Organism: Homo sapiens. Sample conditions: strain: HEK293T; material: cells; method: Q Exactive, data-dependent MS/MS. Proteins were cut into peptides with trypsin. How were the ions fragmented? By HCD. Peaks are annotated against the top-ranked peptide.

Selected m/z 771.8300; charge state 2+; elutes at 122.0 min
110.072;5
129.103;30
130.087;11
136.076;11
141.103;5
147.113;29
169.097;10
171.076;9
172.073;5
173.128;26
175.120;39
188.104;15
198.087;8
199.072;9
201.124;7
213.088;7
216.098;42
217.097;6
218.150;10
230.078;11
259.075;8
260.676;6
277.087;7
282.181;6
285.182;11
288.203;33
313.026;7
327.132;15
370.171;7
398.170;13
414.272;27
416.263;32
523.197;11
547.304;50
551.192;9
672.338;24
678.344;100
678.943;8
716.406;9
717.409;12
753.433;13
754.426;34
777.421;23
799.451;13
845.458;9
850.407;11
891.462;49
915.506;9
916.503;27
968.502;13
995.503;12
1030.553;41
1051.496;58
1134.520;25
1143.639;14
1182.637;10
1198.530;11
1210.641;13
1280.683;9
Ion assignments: y1 +R (175.120), y2 +L (288.203), y3 +Q (416.263), y4 +M (547.304), y5 +M (678.344), y6 +V (777.421), y7 +N (891.462), y8 +C[Carbamidomethyl] (1051.496), y9 +M[Oxidation] (1198.530), b2 +NT (216.098), y9-CH4SO (1134.520), b2-H2O (198.087), b2-NH3 (199.072), b3-H2O (327.132), a2 (188.104), int EM[Oxidation]-H2O (259.075), int EM[Oxidation] (277.087)
Candidates, best first:
- NTEM[Oxidation]C[Carbamidomethyl]NVMMQLR | 99%
PTMs: oxidation on M4 and carbamidomethylation on C5; Elemental formula: C59H103N19O21S4; Theoretical neutral mass: 1541.6459 Da; Precursor mass error: -0.3 ppm; Intensity explained: 48%; Backbone bonds with an ion: 10 of 11; Protein match: SWI/SNF-related matrix-associated actin-dependent regulator of chromatin subfamily A containing DEAD/H box 1 (SMARCAD1, Q9H4L7); Taxon: Homo sapiens; Residues whose order the peaks leave open: N1-T2